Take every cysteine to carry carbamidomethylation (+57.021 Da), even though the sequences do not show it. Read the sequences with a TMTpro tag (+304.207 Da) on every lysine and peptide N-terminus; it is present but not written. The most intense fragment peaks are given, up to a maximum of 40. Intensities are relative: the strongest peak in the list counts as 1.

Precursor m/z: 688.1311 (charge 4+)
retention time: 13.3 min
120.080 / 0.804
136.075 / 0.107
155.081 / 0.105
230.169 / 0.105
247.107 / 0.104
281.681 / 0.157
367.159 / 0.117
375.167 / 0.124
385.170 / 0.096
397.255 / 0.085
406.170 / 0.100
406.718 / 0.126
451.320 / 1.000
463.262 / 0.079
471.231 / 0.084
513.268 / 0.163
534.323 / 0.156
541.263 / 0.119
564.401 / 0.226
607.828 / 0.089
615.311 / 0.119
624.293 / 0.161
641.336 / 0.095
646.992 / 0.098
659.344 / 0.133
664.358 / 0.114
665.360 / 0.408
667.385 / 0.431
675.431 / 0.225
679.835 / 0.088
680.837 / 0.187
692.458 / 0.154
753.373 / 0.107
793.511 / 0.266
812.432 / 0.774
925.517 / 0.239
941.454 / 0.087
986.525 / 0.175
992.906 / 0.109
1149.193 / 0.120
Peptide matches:
1. ATGMFLQYTVPGTEGVTQLK: 90%
Modifications: only the fixed ones; Formula: C112[13C]14H203N25[15N]4O36S; Calculated mass: 2748.5017 Da; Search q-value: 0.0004; Protein match: Zinc finger FYVE domain-containing protein 21 (ZFYVE21, Q9BQ24); Position in protein: 181-200; Neutral mass: 2748.495 Da; Order not fixed by the main ion series: A1-G3, Q7-V10, P11-V16
Peak labels: 120.080 [immonium F] | 136.075 [immonium Y] | 155.081 [int PG] | 385.170 [int PGTE] | 397.255 [y4^2] | 451.320 [y1] | 534.323 [b3] | 541.263 [int PGTEGV] | 564.401 [y2] | 665.360 [b4] | 667.385 [y10^2] | 675.431 [y3-NH3] | 692.458 [y3] | 793.511 [y4] | 812.432 [b5] | 925.517 [b6]

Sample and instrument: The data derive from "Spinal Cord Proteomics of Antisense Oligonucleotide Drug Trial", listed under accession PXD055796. The sample was prepared from Homo sapiens. Conditions of this sample: run type: fraction series; material: spinal cord tissue; extract: high-pH reversed-phase peptide fraction; fraction: 23. Cleavage enzyme: trypsin. The instrument in this experiment was Orbitrap Astral; ions were fragmented by HCD.